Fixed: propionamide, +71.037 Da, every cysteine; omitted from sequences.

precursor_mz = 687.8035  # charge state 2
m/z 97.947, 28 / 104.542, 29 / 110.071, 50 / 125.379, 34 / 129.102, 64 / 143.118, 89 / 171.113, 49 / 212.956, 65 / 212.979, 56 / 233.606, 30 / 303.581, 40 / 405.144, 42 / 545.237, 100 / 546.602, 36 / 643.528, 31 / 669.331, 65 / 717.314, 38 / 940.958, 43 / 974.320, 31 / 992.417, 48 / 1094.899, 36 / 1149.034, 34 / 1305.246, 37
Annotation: {"405.144": "y3", "992.417": "y8", "545.237": "y9++", "171.113": "b2", "143.118": "a2"}
Peptide matches:
  AVDPTCKPSPCD: fairly confident
Modifications: only the fixed ones
Chemical formula: C56H91N15O21S2
Monoisotopic mass: 1373.5955 Da
Bonds covered: 4 of 11
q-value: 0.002
Protein's organism: Bos taurus
Neutral mass: 1373.592 Da
Cleavage: one end was not made by the enzyme
Order taken from the database: A1-V2, T5-S9, P10-D12

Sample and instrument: Species sampled: Bos taurus. The sample: strain: German Holstein; material: kidney cortex and medulla; medium: total mixed ration, 15% crude protein. Enzyme: trypsin. The instrument in this experiment was Q Exactive HF.